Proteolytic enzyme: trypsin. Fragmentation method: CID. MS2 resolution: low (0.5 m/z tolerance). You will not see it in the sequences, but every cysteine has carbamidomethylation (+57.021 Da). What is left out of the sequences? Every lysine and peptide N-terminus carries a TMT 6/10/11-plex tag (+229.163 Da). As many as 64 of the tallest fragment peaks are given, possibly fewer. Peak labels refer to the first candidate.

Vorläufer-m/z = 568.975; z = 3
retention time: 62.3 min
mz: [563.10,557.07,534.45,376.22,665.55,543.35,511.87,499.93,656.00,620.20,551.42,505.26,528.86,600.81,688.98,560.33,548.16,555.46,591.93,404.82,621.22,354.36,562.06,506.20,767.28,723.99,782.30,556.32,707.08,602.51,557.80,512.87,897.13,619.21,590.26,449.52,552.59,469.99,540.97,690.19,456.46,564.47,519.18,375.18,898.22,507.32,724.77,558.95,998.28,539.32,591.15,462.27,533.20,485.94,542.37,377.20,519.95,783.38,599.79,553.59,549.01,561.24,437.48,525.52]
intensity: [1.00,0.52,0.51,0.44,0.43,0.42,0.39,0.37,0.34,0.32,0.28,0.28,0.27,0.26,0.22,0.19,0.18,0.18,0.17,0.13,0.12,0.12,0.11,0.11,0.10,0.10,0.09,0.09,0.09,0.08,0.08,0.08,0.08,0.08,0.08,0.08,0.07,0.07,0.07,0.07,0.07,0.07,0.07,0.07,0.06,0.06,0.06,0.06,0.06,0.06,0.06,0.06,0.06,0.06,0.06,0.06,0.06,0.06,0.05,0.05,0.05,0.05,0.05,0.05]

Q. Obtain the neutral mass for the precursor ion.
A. 1703.903 Da, obtained as 3 × (m/z − 1.00728).

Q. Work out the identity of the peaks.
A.
m/z 354.36: y4++
m/z 376.22: y1+
m/z 377.20: y1+ 13C
m/z 404.82: y5++
m/z 462.27: y6++
m/z 499.93: b6++
m/z 505.26: y2+
m/z 534.45: b7-H2O++
m/z 543.35: b7++
m/z 563.10: p-H2O+++
m/z 591.93: b8-H2O++ or y8-NH3++
m/z 619.21: b3+
m/z 620.20: y3+
m/z 621.22: y3+ 13C
m/z 665.55: b9++
m/z 707.08: y4+
m/z 782.30: b4+
m/z 783.38: b4+ 13C

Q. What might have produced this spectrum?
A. IYLYDTSDEK, probability 0.99

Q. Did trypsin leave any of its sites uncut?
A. Missed sites: 0.